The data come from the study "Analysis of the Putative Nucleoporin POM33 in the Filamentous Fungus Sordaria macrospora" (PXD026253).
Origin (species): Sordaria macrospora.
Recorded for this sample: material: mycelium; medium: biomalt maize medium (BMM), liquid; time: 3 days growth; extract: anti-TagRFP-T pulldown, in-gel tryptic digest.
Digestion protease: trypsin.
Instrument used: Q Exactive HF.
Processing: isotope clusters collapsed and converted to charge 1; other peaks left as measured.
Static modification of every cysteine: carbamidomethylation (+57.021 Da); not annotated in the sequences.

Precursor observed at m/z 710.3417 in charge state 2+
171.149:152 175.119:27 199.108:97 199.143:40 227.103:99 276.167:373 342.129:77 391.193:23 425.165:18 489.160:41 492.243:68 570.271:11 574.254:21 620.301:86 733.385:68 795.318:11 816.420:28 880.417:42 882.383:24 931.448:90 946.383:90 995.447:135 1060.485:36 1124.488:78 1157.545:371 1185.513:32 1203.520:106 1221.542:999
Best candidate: VVPEDM(+15.99)LQTDTR
Assignment confidence: 99%
Chemical formula: C58H98N16O23S
Mass error: -1.6 ppm
Matched intensity: 89%
Cleavages seen: 10 of 11
Protein match: Plasma membrane ATPase (SMACR_02399, A0A8S8ZI81)
Measured neutral mass: 1418.669 Da
Order not shown by the fragments: none
Identified fragments: 1221.542 (y10) | 276.167 (y2) | 1157.545 (y10-CH4SO) | 171.149 (a2) | 995.447 (y8) | 227.103 (internal-PE) | 199.108 (internal-PE-CO) | 931.448 (y8-CH4SO) | 620.301 (y5) | 1124.488 (y9) | 342.129 (internal-PED) | 492.243 (y4) | 733.385 (y6) | 880.417 (y7) | 199.143 (b2) | 1060.485 (y9-CH4SO) | 816.420 (y7-CH4SO) | 175.119 (y1) | 391.193 (y3)